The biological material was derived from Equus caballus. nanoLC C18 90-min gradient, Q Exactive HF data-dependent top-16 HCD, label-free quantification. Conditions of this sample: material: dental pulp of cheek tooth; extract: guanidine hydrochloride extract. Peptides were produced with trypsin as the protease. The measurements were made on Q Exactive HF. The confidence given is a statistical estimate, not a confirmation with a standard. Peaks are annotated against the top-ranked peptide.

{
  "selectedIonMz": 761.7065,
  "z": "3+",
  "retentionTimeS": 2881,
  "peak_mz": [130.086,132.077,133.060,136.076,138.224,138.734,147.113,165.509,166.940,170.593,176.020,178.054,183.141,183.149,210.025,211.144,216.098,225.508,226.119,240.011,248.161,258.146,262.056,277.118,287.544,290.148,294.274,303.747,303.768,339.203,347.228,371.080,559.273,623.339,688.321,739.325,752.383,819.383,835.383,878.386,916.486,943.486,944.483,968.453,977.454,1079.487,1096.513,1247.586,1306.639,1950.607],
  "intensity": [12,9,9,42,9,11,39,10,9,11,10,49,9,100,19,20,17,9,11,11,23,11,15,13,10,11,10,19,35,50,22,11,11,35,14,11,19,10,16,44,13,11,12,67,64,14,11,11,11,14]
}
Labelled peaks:
m/z 147.113: y1 +K
m/z 248.161: y2 +T
m/z 347.228: y3 +V
m/z 623.339: y5 +FE
m/z 752.383: y6 +E
m/z 968.453: y8 +SE
m/z 1096.513: y9 +Q
m/z 1306.639: y11 +PL
m/z 290.148: b3 +AAF
m/z 878.386: b8
m/z 977.454: b9 +V
m/z 130.086: y1-NH3
m/z 1079.487: y9-NH3
m/z 339.203: PLQ internal
First choice: AAFEKESDVPLQSEEFEVTK
Probability correct: 99%
PTMs: none | Precursor error: +1.0 ppm | Share of listed intensity explained: 41% | Taxon: Equus caballus | Measured neutral mass: 2282.098 Da | Residues the ladder does not order: A1-F3, E4-D8, P10-L11, S13-E14, F16-E17